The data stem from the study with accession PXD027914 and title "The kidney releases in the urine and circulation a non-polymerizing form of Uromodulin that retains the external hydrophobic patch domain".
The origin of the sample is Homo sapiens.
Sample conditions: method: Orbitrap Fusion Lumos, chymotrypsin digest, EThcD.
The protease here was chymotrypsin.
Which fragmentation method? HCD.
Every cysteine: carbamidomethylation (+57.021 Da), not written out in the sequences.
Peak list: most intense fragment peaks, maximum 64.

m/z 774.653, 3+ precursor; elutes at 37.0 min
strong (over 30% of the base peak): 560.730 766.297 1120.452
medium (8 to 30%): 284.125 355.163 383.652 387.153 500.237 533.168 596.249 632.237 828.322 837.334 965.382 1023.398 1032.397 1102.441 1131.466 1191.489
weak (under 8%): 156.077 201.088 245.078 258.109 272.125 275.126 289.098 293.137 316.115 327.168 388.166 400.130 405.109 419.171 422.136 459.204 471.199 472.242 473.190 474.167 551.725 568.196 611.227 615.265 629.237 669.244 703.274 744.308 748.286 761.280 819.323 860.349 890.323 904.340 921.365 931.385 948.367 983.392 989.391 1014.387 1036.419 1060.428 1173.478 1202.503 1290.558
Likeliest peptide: AAEDIDECQVAPGEAPTCDHH (near certain, 99%)
PTMs: only the fixed ones | Theoretical neutral mass: 2320.9325 Da | Explained intensity: 86% | Source protein: Mannan-binding lectin serine protease 2 (MASP2, O00187) | Residues: 135-155 | Taxon: Homo sapiens | Cleavage: one end was not made by the enzyme | Order taken from the database: A1-E3, G13-E14, C18-D19
Ions assigned: {"156.077": "y1", "201.088": "internal AE", "245.078": "internal ED", "258.109": "internal GEA", "272.125": "b3", "275.126": "y2-H2O", "284.125": "internal PGE", "289.098": "internal CQ", "293.137": "y2", "316.115": "internal AED", "355.163": "internal APGE", "383.652": "y6²⁺", "387.153": "b4", "388.166": "internal CQV", "405.109": "internal DEC", "419.171": "y7²⁺", "459.204": "internal CQVA", "472.242": "a5", "473.190": "internal EDID", "474.167": "internal PTCD", "500.237": "b5", "533.168": "internal DECQ", "551.725": "y10-H2O²⁺", "560.730": "y10²⁺", "568.196": "y4", "596.249": "y11²⁺", "611.227": "internal PTCDH", "615.265": "b6", "669.244": "y5", "744.308": "b7", "748.286": "y6-H2O", "766.297": "y6", "819.323": "y7-H2O", "837.334": "y7", "904.340": "b8", "948.367": "y8-H2O", "1014.387": "b9-H2O", "1023.398": "y9", "1032.397": "b9", "1102.441": "y10-H2O", "1120.452": "y10", "1131.466": "b10", "1173.478": "y11-H2O", "1191.489": "y11", "1202.503": "b11", "1290.558": "y12"}